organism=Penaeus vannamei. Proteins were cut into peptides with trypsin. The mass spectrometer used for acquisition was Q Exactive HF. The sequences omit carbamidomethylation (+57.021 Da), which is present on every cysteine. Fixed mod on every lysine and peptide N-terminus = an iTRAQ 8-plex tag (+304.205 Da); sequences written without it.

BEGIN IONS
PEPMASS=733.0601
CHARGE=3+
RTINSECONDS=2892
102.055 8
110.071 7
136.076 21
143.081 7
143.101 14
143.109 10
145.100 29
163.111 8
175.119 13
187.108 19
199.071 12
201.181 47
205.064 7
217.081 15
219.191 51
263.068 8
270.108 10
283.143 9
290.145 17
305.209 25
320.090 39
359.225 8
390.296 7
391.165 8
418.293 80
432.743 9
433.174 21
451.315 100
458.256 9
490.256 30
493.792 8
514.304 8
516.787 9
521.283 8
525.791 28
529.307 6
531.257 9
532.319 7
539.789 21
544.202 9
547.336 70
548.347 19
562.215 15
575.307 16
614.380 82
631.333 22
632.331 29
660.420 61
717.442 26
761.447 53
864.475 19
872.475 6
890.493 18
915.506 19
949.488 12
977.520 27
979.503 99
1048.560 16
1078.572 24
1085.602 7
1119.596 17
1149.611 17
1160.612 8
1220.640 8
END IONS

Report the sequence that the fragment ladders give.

The precursor sits at m/z 733.0601 with charge 3+, so the neutral mass is 2196.158 Da.

y series (read from the C-terminus; start 19.018, water plus a proton):
y1 451.315: +432.297 = K(+304.21)
y2 614.380: +163.065 = Y
y3 761.447: +147.067 = F
y4 890.493: +129.046 = E
y5 977.520: +87.027 = S
y6 1048.560: +71.040 = A
y7 1119.596: +71.036 = A
Remaining mass between the last y ion and MH+: 1077.57 = an unassigned stretch

From the N-terminus, the b series, with one proton (1.007) as its origin:
b1 418.293: +417.286 = L/I with the terminal +304.21
b2 547.336: +129.043 = E
b3 660.420: +113.084 = L/I
b4 717.442: +57.022 = G
b5 864.475: +147.033 = M(+15.99)
b6 979.503: +115.028 = D
b7 1078.572: +99.069 = V
b8 1149.611: +71.039 = A
b9 1220.640: +71.029 = A

The sequence assigned to this spectrum is IEIGM[Oxidation]DVAASEFYK, and its computed mass is 2196.160 Da. The masses do not tell L from I, so that choice is not read from the ladders.

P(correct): 0.99
Fragment assignments: y1 (451.32), b6 (979.50), y2 (614.38), b1 (418.29), b2 (547.34), b3 (660.42), y3 (761.45), internal GM[Oxidation]D (320.09), y5 (977.52), b4 (717.44), tag ion (305.21), b7 (1078.57), internal IGM[Oxidation]D (433.17), imm Y (136.08), b6-CH4SO (915.51), b5 (864.48), y4 (890.49), b8 (1149.61), y7 (1119.60), y6 (1048.56), internal SE (217.08), internal SE-H2O (199.07), internal M[Oxidation]D (263.07), imm E (102.06), b9 (1220.64), internal GM[Oxidation] (205.06), a1 (390.30), internal AA (143.08), y4-H2O (872.48)